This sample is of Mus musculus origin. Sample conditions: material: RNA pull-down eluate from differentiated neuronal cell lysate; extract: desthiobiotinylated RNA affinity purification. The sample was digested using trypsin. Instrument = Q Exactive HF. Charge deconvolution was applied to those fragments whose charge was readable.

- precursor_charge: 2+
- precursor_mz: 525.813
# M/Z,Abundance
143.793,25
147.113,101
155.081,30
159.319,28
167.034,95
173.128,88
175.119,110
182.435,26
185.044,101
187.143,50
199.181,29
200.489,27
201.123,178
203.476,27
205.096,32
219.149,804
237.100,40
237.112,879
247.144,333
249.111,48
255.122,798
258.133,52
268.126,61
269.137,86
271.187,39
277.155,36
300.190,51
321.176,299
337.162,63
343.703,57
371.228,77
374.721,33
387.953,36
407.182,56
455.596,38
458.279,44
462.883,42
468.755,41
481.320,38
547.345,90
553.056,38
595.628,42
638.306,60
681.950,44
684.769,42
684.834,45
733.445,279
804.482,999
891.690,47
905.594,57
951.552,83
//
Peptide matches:
* VFASVLISSK (99%)
Bonds covered: 6 of 9
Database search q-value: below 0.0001
From protein: NACHT, LRR and PYD domains-containing protein 4C (Nlrp4c, Q3TKR3)
Organism: Mus musculus
Peak labels: 804.482 y8+, 219.149 a2+, 247.144 b2+, 321.176 y3+, 733.445 y7+, 201.123 int IS, 147.113 y1+, 547.345 y5+, 173.128 int IS-CO, 951.552 y9+, 371.228 int ASVL, 300.190 int SVL